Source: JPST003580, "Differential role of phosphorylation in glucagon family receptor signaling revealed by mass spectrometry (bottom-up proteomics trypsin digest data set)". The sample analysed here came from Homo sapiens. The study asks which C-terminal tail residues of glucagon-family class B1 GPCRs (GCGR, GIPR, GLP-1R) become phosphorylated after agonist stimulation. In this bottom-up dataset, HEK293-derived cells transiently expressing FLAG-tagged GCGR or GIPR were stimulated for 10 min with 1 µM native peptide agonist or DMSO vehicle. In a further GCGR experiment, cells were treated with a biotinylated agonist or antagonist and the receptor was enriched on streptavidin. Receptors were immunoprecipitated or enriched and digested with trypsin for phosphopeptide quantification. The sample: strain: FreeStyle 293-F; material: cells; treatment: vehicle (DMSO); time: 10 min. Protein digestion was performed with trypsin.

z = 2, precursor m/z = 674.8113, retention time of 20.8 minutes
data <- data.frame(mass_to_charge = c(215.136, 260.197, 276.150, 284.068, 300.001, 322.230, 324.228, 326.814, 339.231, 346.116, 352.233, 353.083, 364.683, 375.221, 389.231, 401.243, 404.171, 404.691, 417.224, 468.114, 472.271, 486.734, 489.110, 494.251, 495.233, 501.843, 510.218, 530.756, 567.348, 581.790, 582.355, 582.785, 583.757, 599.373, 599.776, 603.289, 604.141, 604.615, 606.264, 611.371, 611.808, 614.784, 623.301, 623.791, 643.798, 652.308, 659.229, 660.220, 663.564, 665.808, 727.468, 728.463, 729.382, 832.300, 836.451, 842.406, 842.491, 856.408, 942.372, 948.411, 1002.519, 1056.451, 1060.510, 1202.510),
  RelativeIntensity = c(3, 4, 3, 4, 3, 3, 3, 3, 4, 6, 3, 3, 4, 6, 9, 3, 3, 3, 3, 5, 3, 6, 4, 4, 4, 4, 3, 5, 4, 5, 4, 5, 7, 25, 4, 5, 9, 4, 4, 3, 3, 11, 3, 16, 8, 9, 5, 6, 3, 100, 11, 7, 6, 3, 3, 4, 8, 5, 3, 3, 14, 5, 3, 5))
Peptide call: (cam)-EC(cam)C(cam)DKPLLEK - 75%; E(cam)C(cam)C(cam)DKPLLEK - 15%
From protein: Albumin (ALB, P02769) | Taxon: Bos taurus
Fragment matches for the first candidate:
- 276.150: y(2)
- 389.231: y(3)
- 599.373: y(5)
- 727.468: y(6)
- 842.491: y(7)
- 1002.519: y(8)
- 1202.510: b(9)
- 582.355: y(5)-NH3
- 604.141: b(4)-H2O
- 942.372: b(7)-H2O
- 1056.451: b(8)-NH3
- 665.808: precursor-H2O++
- 324.228: internal PLL